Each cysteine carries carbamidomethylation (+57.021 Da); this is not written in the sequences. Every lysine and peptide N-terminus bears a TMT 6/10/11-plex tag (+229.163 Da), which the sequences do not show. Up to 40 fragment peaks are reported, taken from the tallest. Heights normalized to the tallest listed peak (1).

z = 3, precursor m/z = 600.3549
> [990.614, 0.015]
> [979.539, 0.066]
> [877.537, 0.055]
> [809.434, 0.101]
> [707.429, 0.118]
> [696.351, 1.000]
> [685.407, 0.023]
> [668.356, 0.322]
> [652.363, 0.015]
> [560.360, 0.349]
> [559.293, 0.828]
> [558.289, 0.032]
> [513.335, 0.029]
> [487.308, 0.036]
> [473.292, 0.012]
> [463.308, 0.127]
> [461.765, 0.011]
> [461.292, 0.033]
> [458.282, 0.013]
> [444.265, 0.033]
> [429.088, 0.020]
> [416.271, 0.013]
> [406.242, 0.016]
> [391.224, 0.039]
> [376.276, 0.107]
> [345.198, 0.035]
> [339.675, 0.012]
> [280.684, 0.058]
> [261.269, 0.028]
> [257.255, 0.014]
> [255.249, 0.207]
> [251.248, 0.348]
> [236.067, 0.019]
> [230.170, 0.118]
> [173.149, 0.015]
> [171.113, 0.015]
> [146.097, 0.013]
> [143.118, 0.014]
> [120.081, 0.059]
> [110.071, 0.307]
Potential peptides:
1) DVDHILGIFPSK, very high
Formula: C78[13C]8H137N17[15N]2O22
Monoisotopic mass: 1798.0395 Da
Error: +1.9 ppm
Matched intensity: 80%
Cleavages seen: 11 of 11
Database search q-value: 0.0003
Observed mass: 1798.043 Da
Matched peaks: 696.351 = b4; 559.293 = b3; 560.360 = y3; 668.356 = a4; 110.071 = immonium H; 463.308 = y2; 230.170 = whole tag; 707.429 = y4; 376.276 = y1; 809.434 = b5; 979.539 = b7; 120.081 = immonium F; 280.684 = y3²⁺; 877.537 = y6; 345.198 = b1; 444.265 = b2; 990.614 = y7; 171.113 = internal LG; 143.118 = internal LG-CO; 416.271 = a2; 339.675 = b4-H2O²⁺; 461.765 = b6²⁺

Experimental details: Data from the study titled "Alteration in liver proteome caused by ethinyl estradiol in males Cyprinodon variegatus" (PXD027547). Sample organism: Cyprinodon variegatus. enzyme=trypsin. The mass spectrometer used for acquisition was LTQ Orbitrap Elite.